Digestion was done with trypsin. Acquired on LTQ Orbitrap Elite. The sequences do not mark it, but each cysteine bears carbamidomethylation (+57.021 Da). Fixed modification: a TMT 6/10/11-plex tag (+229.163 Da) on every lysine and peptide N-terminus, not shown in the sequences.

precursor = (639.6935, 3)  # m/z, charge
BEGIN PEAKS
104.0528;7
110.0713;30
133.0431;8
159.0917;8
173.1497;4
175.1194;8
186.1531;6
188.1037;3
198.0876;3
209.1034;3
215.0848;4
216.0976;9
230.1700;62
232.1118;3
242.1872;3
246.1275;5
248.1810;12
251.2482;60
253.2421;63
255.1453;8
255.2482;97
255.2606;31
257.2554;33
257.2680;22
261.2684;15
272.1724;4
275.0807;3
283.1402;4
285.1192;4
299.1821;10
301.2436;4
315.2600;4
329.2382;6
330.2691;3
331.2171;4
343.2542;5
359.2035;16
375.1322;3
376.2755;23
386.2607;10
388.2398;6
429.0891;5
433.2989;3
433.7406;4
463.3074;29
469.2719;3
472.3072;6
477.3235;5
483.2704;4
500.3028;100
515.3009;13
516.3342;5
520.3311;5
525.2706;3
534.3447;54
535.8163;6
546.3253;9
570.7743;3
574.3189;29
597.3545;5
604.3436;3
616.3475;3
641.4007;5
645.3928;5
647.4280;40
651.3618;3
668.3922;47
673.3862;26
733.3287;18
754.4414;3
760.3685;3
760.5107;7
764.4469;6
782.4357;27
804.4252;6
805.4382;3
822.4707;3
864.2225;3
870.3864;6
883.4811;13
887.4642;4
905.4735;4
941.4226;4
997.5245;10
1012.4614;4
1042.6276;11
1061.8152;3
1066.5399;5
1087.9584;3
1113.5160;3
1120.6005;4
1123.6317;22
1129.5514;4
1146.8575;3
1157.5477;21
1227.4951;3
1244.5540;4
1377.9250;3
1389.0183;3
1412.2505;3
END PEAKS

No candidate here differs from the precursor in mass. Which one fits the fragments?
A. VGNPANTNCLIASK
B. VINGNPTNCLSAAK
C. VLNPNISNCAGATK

Option A. A count of matched b and y ions gives 14 for A, 2 for B and 3 for C.

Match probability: 0.99
Fragment assignments:
y1 376.2755
y2 463.3074
y3 534.3447
y4 647.4280
y5 760.5107
b1 329.2382
b2 386.2607
b3 500.3028
b4 597.3545
b5 668.3922
b6 782.4357
b7 883.4811
b8 997.5245
b9 1157.5477
y3-H2O 516.3342
b5-NH3 651.3618
a1 301.2436
a3 472.3072
a6 754.4414
int(NPA) 283.1402
immonium C(cam) 133.0431
whole tag 230.1700